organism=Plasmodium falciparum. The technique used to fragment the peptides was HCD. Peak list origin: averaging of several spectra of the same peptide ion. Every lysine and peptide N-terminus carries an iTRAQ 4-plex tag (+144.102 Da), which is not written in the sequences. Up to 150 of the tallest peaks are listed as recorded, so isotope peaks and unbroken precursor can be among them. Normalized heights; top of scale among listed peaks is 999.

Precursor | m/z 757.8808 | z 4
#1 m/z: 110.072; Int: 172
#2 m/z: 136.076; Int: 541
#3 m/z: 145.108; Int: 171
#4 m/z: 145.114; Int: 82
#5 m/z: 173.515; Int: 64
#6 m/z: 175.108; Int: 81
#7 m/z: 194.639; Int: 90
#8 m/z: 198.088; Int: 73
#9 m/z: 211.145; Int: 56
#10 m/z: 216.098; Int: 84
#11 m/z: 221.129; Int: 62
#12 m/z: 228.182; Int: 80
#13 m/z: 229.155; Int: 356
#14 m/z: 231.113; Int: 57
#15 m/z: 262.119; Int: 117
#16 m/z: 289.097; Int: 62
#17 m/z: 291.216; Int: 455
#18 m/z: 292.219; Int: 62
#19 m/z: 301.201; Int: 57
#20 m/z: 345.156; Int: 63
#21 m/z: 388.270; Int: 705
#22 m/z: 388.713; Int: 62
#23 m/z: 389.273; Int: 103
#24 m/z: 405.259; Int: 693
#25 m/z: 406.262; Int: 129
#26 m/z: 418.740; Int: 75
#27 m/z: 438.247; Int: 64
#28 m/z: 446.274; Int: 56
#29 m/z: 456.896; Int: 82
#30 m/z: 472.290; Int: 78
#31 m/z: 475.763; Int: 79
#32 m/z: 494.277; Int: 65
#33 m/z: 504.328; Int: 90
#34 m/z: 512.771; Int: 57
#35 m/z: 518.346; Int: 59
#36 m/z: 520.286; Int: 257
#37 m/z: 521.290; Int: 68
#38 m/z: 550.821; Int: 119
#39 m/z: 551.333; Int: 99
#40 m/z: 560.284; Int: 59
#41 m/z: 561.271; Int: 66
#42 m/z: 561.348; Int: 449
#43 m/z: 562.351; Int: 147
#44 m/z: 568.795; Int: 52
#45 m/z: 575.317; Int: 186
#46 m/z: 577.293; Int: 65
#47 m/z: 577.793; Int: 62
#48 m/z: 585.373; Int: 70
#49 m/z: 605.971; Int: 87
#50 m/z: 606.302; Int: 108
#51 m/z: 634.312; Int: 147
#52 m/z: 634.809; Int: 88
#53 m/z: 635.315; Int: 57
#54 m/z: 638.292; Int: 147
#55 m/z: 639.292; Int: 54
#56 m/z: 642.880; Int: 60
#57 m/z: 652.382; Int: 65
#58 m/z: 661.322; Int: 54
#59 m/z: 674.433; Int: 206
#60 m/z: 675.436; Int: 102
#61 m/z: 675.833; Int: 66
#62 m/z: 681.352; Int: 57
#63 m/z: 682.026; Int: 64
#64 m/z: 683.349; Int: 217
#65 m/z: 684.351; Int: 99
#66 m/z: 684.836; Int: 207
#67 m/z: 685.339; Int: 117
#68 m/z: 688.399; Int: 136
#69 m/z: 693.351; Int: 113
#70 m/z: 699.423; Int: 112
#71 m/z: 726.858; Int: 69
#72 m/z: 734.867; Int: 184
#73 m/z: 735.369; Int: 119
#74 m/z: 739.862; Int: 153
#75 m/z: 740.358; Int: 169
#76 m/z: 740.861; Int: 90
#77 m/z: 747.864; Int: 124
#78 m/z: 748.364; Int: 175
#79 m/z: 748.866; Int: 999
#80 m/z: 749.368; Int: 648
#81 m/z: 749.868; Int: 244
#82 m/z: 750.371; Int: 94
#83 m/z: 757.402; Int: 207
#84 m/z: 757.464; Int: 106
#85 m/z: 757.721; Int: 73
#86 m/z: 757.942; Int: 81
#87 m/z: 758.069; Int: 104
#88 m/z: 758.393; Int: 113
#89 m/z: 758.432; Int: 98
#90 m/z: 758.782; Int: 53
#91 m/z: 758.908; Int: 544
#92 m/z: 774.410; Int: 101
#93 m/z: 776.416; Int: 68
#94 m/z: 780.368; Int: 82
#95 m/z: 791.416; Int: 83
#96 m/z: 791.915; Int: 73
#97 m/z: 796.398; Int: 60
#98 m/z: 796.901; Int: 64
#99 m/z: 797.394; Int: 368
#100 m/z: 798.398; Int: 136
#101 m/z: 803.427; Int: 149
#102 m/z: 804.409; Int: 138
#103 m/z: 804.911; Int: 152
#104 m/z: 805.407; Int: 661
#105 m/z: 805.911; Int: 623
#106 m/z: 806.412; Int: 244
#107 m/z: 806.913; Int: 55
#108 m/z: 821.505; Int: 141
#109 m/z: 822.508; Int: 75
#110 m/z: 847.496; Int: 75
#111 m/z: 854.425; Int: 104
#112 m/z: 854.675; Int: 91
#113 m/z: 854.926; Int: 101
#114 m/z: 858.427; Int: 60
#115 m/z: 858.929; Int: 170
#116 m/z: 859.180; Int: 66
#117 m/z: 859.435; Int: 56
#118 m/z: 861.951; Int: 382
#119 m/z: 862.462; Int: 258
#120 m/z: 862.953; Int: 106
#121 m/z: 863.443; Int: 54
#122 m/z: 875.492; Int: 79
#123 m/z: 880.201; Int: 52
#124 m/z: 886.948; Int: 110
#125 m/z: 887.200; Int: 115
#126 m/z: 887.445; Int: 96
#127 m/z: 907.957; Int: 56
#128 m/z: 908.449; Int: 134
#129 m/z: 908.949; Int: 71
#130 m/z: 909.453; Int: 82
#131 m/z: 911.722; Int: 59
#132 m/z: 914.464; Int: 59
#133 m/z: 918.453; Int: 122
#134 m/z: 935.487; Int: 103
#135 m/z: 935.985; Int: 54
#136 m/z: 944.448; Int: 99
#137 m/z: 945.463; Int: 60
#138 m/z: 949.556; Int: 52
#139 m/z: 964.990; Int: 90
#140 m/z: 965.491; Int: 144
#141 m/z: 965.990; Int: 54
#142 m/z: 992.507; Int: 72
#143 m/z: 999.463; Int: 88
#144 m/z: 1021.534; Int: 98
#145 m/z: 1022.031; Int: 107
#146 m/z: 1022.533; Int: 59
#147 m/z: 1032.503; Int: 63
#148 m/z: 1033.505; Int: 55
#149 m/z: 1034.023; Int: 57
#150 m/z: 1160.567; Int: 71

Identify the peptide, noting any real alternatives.
NTYDNKENTQIIFNTFNYDNK, 0.99

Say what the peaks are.
136.076 = immonium Y, 145.108 = tag ion, 198.088 = NT-18 internal, 216.098 = NT internal, 262.119 = FN internal, 291.216 = y1, 292.219 = y1 13C, 405.259 = y2, 406.262 = y2 13C, 512.771 = b6^2+, 520.286 = y3, 521.290 = y3 13C, 577.293 = b7^2+, 577.793 = b7^2+ 13C, 634.312 = b8^2+, 634.809 = b8^2+ 13C, 635.315 = b8^2+ 13C2, 638.292 = b4, 639.292 = b4 13C, 675.833 = b9-18^2+, 683.349 = y4, 684.351 = y4 13C, 684.836 = b9^2+, 685.339 = b9^2+ 13C, 693.351 = y20^4+, 739.862 = b10-18^2+, 740.358 = b10-17^2+, 740.861 = b10-17^2+ 13C, 748.866 = b10^2+, 749.368 = b10^2+ 13C, 749.868 = b10^2+ 13C2, 750.371 = b10^2+ 13C3, 780.368 = y5-17, 796.398 = b11-18^2+, 796.901 = b11-17^2+, 797.394 = y5, 798.398 = y5 13C, 805.407 = b11^2+, 805.911 = b11^2+ 13C, 806.412 = b11^2+ 13C2, 806.913 = b11^2+ 13C3, 861.951 = b12^2+, 862.462 = b12^2+ 13C, 862.953 = b12^2+ 13C2, 863.443 = b12^2+ 13C3, 935.487 = b13^2+, 935.985 = b13^2+ 13C, 992.507 = b14^2+, 1034.023 = b15-18^2+